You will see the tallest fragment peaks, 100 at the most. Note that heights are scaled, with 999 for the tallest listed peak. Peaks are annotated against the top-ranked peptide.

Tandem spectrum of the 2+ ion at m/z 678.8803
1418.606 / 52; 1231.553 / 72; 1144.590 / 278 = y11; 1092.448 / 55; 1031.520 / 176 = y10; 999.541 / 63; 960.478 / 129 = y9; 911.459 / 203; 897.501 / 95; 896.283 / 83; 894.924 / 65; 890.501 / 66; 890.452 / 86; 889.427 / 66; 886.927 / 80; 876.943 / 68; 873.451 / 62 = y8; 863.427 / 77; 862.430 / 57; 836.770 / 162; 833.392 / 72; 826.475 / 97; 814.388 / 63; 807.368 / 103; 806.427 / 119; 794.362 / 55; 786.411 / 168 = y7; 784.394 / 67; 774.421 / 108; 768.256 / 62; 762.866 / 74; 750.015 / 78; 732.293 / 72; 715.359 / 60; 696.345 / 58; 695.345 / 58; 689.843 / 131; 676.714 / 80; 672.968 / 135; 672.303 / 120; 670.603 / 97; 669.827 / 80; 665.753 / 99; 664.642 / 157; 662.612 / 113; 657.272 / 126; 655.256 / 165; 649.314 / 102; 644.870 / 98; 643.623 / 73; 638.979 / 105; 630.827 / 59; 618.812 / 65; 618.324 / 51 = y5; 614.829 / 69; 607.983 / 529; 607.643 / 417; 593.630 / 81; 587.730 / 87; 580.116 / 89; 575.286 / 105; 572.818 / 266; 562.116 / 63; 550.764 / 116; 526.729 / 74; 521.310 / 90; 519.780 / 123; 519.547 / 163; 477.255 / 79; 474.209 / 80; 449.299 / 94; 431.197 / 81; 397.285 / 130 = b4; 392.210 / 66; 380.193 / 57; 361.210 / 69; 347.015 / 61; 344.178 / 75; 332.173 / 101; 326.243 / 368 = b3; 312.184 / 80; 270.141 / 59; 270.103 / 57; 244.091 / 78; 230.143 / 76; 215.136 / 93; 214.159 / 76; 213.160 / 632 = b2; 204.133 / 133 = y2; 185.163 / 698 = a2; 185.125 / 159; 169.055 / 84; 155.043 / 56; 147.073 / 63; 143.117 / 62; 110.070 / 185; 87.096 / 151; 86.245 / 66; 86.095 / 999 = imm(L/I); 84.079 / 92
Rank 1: IVLASSPAWIN[Deamidated]GK
Reliability: strong
PTMs: deamidation on N11
Chemical formula: C63H101N15O18
Precursor error: +0.8 ppm
Intensity explained: 30%
Bonds covered: 7 of 12
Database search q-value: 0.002
Measured neutral mass: 1355.746 Da

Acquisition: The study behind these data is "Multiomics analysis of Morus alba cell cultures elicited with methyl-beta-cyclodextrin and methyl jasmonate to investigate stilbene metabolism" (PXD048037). This one is from Morus alba. Conditions of this sample: material: suspension culture cells; extract: total protein, phenol extraction, tryptic digest. Enzyme: trypsin. Fragment spectra were generated by CID and measured on 6550 iFunnel Q-TOF LC/MS.